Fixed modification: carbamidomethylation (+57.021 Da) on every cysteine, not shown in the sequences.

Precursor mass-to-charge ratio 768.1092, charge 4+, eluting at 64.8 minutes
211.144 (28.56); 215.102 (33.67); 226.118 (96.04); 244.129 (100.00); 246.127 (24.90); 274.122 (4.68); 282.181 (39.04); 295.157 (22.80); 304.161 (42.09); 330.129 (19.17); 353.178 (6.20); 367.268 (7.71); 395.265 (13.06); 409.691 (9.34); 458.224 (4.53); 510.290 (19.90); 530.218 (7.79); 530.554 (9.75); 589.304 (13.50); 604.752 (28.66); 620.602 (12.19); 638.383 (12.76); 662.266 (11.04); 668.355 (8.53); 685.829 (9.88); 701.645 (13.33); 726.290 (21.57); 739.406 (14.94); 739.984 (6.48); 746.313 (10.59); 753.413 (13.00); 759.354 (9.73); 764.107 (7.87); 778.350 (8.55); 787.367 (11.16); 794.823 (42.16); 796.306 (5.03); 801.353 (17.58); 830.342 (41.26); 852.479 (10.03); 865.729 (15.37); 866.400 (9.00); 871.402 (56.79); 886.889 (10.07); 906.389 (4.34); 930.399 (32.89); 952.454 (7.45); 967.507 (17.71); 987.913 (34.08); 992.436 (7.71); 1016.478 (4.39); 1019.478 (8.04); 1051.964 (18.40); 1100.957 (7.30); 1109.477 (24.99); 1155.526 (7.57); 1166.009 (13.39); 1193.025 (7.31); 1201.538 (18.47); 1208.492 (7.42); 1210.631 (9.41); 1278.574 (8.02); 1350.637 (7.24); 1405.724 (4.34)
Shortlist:
1) DVDKPLAIDKDSLAHQDTCENDREER (confident)
Modified residues: only the fixed ones
Molecular formula: C124H201N39O50S
Calculated monoisotopic mass: 3068.4105 Da
Precursor mass error: -0.9 ppm
Matched intensity: 76%
Neutral mass: 3068.408 Da
Fragment annotation: internal-PL = 211.144, b(2) = 215.102, internal-DK = 244.129, internal-PLA = 282.181, y(4)++ = 295.157, y(2) = 304.161, b(3) = 330.129, internal-PLAI = 395.265, y(6)++ = 409.691, b(4) = 458.224, internal-PLAID = 510.290, y(12)+++ = 530.218, y(12)+++ 13C = 530.554, y(4) = 589.304, y(9)++ = 604.752, y(15)+++ = 620.602, internal-PLAIDK = 638.383, y(10)++ = 662.266, b(6) = 668.355, y(23)++++ = 685.829, y(17)+++ = 701.645, y(11)++ = 726.290, b(7) = 739.406, y(18)+++ = 739.984, y(12)++ = 794.823, y(20)+++ = 801.353, y(13)++ = 830.342, b(8) = 852.479, y(22)+++ = 871.402, y(14)++ = 886.889, y(15)++ = 930.399, y(24)+++ = 952.454, b(9) = 967.507, y(16)++ = 987.913, y(17)++ = 1051.964, y(18)-NH3++ = 1100.957, y(18)++ = 1109.477, y(19)++ = 1166.009, y(20)-NH3++ = 1193.025, y(20)++ = 1201.538, y(9) = 1208.492, b(11) = 1210.631

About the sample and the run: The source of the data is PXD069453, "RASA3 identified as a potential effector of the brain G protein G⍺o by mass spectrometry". The origin of the sample is Mus musculus. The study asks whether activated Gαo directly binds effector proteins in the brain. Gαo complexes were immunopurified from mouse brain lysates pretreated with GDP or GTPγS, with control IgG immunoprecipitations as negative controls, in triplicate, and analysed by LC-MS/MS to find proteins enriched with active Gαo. The digesting enzyme was trypsin. Instrument used: Q Exactive Plus. Fragmentation used: HCD.